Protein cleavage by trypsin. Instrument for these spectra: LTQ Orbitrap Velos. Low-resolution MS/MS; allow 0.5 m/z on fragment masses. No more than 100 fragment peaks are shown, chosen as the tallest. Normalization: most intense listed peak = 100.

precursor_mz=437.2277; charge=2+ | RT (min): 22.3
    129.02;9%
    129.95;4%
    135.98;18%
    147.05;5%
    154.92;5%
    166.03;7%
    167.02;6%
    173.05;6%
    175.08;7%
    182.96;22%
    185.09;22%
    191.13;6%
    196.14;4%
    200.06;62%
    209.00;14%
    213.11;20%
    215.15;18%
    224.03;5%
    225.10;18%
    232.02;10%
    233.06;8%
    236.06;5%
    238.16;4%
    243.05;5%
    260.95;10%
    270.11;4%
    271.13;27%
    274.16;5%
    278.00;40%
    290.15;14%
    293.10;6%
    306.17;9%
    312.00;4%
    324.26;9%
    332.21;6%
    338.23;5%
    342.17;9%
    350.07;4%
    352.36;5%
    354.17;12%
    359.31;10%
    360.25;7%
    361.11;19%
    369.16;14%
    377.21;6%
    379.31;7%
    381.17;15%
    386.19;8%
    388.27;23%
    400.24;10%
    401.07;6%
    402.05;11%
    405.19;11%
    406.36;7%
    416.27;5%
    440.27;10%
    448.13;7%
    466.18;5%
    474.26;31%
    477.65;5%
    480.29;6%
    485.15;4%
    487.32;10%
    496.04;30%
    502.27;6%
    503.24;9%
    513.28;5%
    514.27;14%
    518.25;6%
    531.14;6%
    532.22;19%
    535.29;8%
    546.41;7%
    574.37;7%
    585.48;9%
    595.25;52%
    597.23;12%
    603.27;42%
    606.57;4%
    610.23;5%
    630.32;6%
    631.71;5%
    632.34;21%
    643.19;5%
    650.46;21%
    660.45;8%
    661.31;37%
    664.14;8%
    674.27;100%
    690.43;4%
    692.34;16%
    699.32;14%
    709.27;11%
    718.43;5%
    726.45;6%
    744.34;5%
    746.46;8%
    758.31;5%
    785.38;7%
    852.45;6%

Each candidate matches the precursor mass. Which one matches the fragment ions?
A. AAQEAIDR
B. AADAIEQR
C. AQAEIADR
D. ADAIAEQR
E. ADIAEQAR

C (AQAEIADR). Compare the matched b and y ions: 8 for A, 3 for B, 12 for C, 4 for D and 5 for E.

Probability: 99%
Ion assignments: 175.08: y1 | 182.96: b2-NH3 | 200.06: b2 | 243.05: a3 | 271.13: b3 | 290.15: y2 | 361.11: y3 | 400.24: b4 | 474.26: y4 | 513.28: b5 | 603.27: y5 | 674.27: y6 | 699.32: b7 | 785.38: y7-NH3